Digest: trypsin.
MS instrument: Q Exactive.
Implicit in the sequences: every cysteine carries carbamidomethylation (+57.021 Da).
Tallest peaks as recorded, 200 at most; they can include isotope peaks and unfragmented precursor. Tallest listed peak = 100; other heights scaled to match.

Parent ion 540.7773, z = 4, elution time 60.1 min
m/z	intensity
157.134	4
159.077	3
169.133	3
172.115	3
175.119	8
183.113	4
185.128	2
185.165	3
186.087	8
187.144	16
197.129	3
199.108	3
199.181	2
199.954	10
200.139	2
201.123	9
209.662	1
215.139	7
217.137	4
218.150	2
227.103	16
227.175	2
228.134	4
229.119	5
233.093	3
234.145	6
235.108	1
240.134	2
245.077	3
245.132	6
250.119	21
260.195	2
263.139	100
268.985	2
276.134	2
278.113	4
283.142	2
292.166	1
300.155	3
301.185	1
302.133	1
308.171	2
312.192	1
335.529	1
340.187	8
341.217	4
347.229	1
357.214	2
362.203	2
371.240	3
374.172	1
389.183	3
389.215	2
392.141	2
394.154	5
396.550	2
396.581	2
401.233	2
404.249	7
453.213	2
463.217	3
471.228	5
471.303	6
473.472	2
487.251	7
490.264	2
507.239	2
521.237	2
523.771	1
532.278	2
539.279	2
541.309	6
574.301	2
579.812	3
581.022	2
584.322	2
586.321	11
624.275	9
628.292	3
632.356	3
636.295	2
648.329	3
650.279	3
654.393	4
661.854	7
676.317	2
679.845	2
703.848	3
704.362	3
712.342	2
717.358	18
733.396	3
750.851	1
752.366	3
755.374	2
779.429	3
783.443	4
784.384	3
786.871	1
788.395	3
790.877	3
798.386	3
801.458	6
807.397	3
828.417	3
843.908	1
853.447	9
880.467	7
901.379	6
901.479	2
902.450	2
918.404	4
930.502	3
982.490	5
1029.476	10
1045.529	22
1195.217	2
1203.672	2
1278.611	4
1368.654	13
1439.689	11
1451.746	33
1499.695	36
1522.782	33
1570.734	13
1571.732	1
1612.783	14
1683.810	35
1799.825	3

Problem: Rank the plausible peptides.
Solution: NYKDENHKPEIMLALTPF, 99%

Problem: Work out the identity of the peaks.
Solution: [(250.119, "a2"), (263.139, "y2"), (278.113, "b2"), (312.192, "int. LTP"), (340.187, "int. PEI"), (374.172, "int. EIM"), (389.183, "b3-NH3"), (471.228, "int. PEIM"), (521.237, "b4"), (628.292, "b10²⁺"), (650.279, "b5"), (676.317, "b11-NH3²⁺"), (798.386, "b13-NH3²⁺"), (901.379, "b7"), (1029.476, "b8"), (1368.654, "b11"), (1499.695, "b12"), (1612.783, "b13"), (1683.810, "b14")]

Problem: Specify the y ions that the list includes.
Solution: y2.

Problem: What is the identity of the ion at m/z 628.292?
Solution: m/z 628.292 is assigned as b10²⁺, that is, the first 10 residues (NYKDENHKPE), charge 2+.